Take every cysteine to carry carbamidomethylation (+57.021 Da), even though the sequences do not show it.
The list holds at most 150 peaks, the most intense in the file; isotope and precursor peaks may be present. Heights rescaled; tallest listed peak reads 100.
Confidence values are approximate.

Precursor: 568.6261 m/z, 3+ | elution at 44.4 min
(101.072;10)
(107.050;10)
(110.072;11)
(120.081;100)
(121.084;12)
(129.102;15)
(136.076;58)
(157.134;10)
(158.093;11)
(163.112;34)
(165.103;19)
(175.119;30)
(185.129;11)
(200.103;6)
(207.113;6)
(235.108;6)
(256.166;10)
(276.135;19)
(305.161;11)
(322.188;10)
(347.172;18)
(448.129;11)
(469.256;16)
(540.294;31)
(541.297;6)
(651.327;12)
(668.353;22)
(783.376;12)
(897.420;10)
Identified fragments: {"175.119": "y1", "322.188": "y2", "469.256": "y3", "540.294": "y4", "668.353": "y5", "783.376": "y6", "897.420": "y7", "276.135": "b2", "347.172": "b3", "158.093": "y1-NH3", "305.161": "y2-NH3", "651.327": "y5-NH3", "157.134": "int(AI-CO)", "185.129": "int(AI)", "200.103": "int(QA)", "207.113": "int(AY-CO)", "235.108": "int(AY)", "256.166": "int(AIA)", "101.072": "Imm-Q", "120.081": "Imm-F", "136.076": "Imm-Y", "121.084": "Imm-F M+1", "541.297": "y4 M+1"}
Best hit: FQAIAYLNDQAFFR (confident)
Chemical formula: C81H114N20O21; Monoisotopic mass: 1702.8467 Da; From protein: Zinc-alpha-2-glycoprotein (AZGP1, A0A3Q2I8Y6); Species: Equus caballus; Residues whose order the peaks leave open: F1-Q2, I4-L7

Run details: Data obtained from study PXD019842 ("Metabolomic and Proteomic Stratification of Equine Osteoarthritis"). Source species: Equus caballus. Experimental condition: material: synovial fluid; extract: native (no depletion). The protease here was trypsin. Which instrument? Q Exactive.